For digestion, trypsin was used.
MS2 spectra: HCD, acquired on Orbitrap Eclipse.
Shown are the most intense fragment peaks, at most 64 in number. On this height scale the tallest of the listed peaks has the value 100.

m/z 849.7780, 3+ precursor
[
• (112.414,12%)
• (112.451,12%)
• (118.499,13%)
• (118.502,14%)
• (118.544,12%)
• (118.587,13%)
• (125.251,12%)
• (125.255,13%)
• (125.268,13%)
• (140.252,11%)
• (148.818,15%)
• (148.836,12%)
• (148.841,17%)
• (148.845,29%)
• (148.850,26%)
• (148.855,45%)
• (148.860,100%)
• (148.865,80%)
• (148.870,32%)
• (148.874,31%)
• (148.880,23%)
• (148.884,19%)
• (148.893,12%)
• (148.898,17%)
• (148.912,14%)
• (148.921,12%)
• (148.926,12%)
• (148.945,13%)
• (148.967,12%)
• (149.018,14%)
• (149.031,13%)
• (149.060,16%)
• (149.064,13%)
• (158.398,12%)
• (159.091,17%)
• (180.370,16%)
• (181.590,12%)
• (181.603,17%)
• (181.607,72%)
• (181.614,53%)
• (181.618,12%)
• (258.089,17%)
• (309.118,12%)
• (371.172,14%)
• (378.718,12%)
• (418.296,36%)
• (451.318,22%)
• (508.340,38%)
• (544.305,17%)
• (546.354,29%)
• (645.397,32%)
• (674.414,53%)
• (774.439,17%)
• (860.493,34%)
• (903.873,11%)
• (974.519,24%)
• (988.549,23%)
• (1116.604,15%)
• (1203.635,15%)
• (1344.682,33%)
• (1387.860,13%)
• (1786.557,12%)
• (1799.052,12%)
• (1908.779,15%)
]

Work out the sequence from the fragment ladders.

Precursor m/z 849.7780, charge 3+, neutral mass 2546.312 Da.

y series | from C-terminus | start H2O + H+ (19.018):
y1 451.318: +432.300 = K(+304.21)
y2 508.340: +57.022 = G
y3 645.397: +137.057 = H
y4 774.439: +129.042 = E
y6 974.519: +200.080 = a gap that could be A + E
y? 1344.682: +370.163 = a gap of unknown composition
The last y ion falls 1202.64 short of MH+, which corresponds to a gap of unknown composition

b series, N-terminal residue first, counted from a proton (1.007):
b1 418.296: +417.289 = L/I with the terminal +304.21
b2 546.354: +128.058 = Q
b3 674.414: +128.060 = Q
b4 860.493: +186.079 = W
b5 988.549: +128.056 = Q
b6 1116.604: +128.055 = Q
b7 1203.635: +87.031 = S

That gives [TMTpro]-LQQWQQS[370.163 Da][200.080 Da]EHGK[TMTpro]; these steps do not settle the rest. L is written for L/I.

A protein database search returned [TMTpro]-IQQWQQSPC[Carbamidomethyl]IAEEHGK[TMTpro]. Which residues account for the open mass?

PC[Carbamidomethyl]I weighs 370.167, for the gap of 370.163.
AE weighs 200.080, for the gap of 200.080.
Calculated mass 2546.320 Da; observed 2546.312 Da.

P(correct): 0.99
Matched peaks: 159.091 is immonium W, 371.172 is int PC[Carbamidomethyl]I, 378.718 is y4-H2O(2+), 418.296 is b1, 451.318 is y1, 508.340 is y2, 544.305 is y7(2+), 546.354 is b2, 645.397 is y3, 674.414 is b3, 774.439 is y4, 860.493 is b4, 974.519 is y6, 988.549 is b5, 1116.604 is b6, 1203.635 is b7, 1344.682 is y9